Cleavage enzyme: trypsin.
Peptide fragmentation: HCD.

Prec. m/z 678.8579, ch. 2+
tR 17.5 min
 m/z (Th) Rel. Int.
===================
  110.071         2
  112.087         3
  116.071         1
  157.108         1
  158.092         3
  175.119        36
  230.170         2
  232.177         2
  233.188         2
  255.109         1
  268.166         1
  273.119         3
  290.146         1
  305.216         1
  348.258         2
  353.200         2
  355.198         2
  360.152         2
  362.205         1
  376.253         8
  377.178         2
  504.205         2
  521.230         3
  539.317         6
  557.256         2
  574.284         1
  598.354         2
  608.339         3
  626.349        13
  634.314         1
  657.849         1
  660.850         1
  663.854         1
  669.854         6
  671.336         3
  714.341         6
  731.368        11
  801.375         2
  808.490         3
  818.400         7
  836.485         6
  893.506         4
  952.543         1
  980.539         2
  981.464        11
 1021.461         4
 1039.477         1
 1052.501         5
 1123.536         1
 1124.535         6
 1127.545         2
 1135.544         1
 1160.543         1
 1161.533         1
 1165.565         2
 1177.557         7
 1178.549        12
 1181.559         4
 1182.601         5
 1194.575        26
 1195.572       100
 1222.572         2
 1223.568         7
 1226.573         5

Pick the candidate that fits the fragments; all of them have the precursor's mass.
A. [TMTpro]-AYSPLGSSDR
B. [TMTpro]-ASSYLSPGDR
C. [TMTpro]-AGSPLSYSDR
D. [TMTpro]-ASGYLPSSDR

It is A, [TMTpro]-AYSPLGSSDR. Compare the matched b and y ions: 15 for A, 5 for B, 7 for C and 8 for D.

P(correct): 99%
Identified fragments:
- y(1), 175.12
- b(3), 626.35
- y(9), 981.46
- y(7), 731.37
- b(1), 376.25
- y(8), 818.40
- b(2), 539.32
- b(5), 836.49
- precursor-H2O(2+), 669.85
- y(7)-NH3, 714.34
- b(9), 1182.60
- b(6), 893.51
- y(1)-NH3, 158.09
- Imm-R-NH3, 112.09
- y(2)-NH3, 273.12
- a(5), 808.49
- b(3)-H2O, 608.34
- y(5), 521.23
- y(3)-NH3, 360.15
- y(5)-NH3, 504.21
- int PLGSSD, 557.26
- a(1), 348.26
- b(7), 980.54
- y(8)-NH3, 801.38
- a(3), 598.35
- y(3), 377.18
- int SPLG, 355.20
- y(2), 290.15
- int PLG, 268.17
- whole tag, 305.22
- a(7), 952.54
- y(6), 634.31
- y(1)-H2O, 157.11